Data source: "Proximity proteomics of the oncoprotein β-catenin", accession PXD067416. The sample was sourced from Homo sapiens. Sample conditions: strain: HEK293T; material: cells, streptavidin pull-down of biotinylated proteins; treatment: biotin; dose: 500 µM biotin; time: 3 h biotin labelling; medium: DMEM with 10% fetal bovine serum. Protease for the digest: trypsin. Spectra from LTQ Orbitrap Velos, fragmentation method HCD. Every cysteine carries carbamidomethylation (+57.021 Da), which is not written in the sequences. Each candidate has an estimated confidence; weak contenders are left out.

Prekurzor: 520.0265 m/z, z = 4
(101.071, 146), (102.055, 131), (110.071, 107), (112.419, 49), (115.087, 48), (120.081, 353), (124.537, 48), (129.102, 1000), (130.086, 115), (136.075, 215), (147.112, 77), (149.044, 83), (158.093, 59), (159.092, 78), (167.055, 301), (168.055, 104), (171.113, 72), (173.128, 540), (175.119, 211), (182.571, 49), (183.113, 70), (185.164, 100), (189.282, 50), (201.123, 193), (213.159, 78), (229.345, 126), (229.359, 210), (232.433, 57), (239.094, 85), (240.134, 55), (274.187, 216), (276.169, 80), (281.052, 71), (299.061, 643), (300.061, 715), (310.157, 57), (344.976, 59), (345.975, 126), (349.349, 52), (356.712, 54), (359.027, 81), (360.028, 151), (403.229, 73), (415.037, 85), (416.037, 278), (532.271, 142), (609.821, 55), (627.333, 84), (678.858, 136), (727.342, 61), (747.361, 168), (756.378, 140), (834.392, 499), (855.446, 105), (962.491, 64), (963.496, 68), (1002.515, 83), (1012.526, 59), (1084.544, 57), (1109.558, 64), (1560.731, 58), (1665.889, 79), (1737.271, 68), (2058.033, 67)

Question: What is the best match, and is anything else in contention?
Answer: IGHRYIEVFKSSQEEVR
How sure: confident

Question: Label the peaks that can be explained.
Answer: 101.071 [Q immonium] | 102.055 [E immonium] | 110.071 [H immonium] | 120.081 [F immonium] | 136.075 [Y immonium] | 158.093 [y1-NH3] | 171.113 [b2] | 175.119 [y1] | 274.187 [y2] | 403.229 [y3] | 532.271 [y4] | 627.333 [b5] | 747.361 [y6] | 834.392 [y7] | 962.491 [y8] | 963.496 [y8 isotope] | 1109.558 [y9]

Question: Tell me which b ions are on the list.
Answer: b2 and b5.